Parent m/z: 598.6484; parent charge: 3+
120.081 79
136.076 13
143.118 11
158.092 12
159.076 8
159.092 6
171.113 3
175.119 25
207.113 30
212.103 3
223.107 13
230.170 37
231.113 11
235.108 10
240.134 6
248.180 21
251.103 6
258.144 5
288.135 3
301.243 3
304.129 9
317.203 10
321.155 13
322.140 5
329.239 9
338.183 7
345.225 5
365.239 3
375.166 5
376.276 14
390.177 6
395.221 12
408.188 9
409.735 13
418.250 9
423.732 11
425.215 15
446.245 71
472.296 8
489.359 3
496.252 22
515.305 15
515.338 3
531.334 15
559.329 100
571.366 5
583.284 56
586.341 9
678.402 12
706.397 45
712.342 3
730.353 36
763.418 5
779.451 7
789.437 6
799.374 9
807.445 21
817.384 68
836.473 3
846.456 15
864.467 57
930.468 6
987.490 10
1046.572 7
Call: (+229.16)-SELFTGISFSASYR - firm
Modified residues: a TMT 6/10/11-plex tag on the N-terminus
Chemical formula: C79[13C]4H125N18[15N]O25
Error: +2.0 ppm
Share of listed intensity explained: 84%
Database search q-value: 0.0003
Protein match: GDP-fucose protein O-fucosyltransferase 1 (POFUT1, Q9H488)
Residues: 162-175
Species: Homo sapiens
Annotation: 120.081 -> F immonium; 136.076 -> Y immonium; 143.118 -> internal GI-CO; 158.092 -> y1-NH3; 159.076 -> internal TG; 171.113 -> internal GI; 175.119 -> y1; 207.113 -> internal SF-CO; 223.107 -> internal SY-CO; 230.170 -> intact tag; 235.108 -> internal SF; 240.134 -> internal GIS-H2O; 251.103 -> internal SY; 258.144 -> internal GIS; 304.129 -> internal SFS-H2O; 317.203 -> b1; 321.155 -> y2-NH3; 322.140 -> internal SFS; 338.183 -> y2; 408.188 -> y3-NH3; 418.250 -> a2; 425.215 -> y3; 446.245 -> b2; 496.252 -> y4; 531.334 -> a3; 559.329 -> b3; 583.284 -> y5; 678.402 -> a4; 706.397 -> b4; 712.342 -> y6-H2O; 730.353 -> y6; 779.451 -> a5; 789.437 -> b5-H2O; 799.374 -> y7-H2O; 807.445 -> b5; 817.384 -> y7; 836.473 -> a6; 846.456 -> b6-H2O; 864.467 -> b6; 930.468 -> y8; 987.490 -> y9; 1046.572 -> b8-H2O

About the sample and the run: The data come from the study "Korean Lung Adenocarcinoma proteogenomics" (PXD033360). Sample: Homo sapiens. Sample details: material: lung tissue; clinical group: never-smoker lung adenocarcinoma without EGFR or ALK alteration; extract: tryptic peptides, high-pH reversed-phase fraction, global proteome; fraction: 19. Digest: trypsin. Setup: Q Exactive, HCD.